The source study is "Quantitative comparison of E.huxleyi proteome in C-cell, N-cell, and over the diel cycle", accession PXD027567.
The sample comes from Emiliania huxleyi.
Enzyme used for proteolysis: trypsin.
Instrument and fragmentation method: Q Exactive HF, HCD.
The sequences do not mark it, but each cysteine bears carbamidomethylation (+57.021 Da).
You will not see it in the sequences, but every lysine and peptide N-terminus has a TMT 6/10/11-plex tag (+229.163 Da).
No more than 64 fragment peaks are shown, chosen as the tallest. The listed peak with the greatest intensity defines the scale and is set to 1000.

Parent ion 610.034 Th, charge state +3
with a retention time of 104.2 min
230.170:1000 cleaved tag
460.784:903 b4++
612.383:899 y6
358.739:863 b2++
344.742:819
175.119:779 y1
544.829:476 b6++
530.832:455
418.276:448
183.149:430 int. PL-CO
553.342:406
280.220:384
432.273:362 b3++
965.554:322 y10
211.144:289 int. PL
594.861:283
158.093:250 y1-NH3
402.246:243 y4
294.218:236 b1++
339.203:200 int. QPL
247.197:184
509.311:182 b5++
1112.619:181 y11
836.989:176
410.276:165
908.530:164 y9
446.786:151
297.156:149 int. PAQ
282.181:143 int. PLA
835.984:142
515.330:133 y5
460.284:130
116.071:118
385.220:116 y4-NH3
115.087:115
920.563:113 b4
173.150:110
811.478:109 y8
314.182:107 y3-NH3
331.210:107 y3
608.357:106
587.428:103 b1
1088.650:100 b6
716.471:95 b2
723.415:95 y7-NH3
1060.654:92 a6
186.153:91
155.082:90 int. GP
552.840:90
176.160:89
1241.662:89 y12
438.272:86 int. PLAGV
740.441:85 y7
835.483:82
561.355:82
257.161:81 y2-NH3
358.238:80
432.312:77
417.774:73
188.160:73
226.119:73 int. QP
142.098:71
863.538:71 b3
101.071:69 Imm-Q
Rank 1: KEFGPAQPLAGVR
Confidence: very high, 99%
PTMs: only the fixed ones
Molecular formula: C78[13C]8H140N20[15N]2O21
Share of listed intensity explained: 66%
Measured neutral mass: 1827.080 Da
Order taken from the database: G11-V12